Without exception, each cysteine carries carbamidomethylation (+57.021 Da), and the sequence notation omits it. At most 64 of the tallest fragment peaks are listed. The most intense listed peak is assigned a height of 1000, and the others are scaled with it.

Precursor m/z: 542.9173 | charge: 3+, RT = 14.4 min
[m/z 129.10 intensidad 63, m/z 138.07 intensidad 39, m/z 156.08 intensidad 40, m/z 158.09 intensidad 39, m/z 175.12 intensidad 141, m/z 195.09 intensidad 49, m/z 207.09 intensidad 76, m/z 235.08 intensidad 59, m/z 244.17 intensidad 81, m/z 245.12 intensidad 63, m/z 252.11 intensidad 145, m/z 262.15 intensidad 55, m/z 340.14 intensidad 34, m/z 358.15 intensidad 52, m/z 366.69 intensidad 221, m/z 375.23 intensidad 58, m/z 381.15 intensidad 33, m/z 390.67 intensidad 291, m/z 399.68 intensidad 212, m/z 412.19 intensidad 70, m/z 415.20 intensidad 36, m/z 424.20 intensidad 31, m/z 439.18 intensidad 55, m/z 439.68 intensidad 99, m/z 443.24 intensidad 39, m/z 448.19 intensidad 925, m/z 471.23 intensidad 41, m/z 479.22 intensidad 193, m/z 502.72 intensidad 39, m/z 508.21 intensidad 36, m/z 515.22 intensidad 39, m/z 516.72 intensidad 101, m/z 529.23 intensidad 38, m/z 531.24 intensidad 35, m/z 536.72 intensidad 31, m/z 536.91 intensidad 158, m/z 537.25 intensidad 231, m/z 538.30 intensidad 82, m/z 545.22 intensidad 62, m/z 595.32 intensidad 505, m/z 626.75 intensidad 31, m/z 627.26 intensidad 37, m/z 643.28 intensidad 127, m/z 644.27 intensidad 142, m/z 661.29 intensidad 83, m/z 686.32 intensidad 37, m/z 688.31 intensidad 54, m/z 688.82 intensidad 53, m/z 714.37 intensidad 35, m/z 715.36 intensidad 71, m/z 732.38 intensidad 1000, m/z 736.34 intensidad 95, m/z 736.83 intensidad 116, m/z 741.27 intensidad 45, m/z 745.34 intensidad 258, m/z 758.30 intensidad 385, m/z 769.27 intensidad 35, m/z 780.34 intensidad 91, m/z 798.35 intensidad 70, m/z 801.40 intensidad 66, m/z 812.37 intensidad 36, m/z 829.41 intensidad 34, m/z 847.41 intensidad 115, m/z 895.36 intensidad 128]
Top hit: HNERQDDHGYISR
Est. probability: 99%
Formula: C66H99N25O24
Calculated mass: 1625.7295 Da
Mass error: +0.4 ppm
Share of listed intensity explained: 73%
Backbone bonds with an ion: 11 of 12
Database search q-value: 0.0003
From protein: Alpha-crystallin A chain (CRYAA, P02489)
Position in protein: 100-112
Taxon: Homo sapiens
Neutral mass: 1625.730 Da
Order not fixed by the main ion series: Q5-D6
What each peak is:
158.09 → y1-NH3+
175.12 → y1+
195.09 → internal-HG
235.08 → b2-NH3+
245.12 → y2-NH3+
252.11 → b2+
262.15 → y2+
358.15 → internal-HGY
366.69 → y6++
375.23 → y3+
381.15 → b3+
390.67 → b6++
415.20 → y7-H2O++
424.20 → y7++
439.18 → b7-H2O++
439.68 → b7-NH3++
448.19 → b7++
471.23 → internal-HGYI
508.21 → b8-NH3++
515.22 → internal-RQDD
516.72 → b8++
529.23 → internal-ERQD
536.91 → precursor-H2O+++
537.25 → b4+
538.30 → y4+
545.22 → b9++
595.32 → y5+
626.75 → b10++
627.26 → b10++ M+1
714.37 → y6-H2O+
715.36 → y6-NH3+
732.38 → y6+
736.34 → y12-H2O++
736.83 → y12-NH3++
745.34 → y12++
780.34 → b6+
847.41 → y7+
895.36 → b7+

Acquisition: Species of origin: Homo sapiens. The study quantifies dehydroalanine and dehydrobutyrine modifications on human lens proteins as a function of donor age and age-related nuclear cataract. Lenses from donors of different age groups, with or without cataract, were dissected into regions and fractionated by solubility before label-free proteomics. Conditions of this sample: material: lens fiber cells; extract: urea-insoluble fraction. Digestion: trypsin. Precursors were fragmented using HCD; instrument: Q Exactive.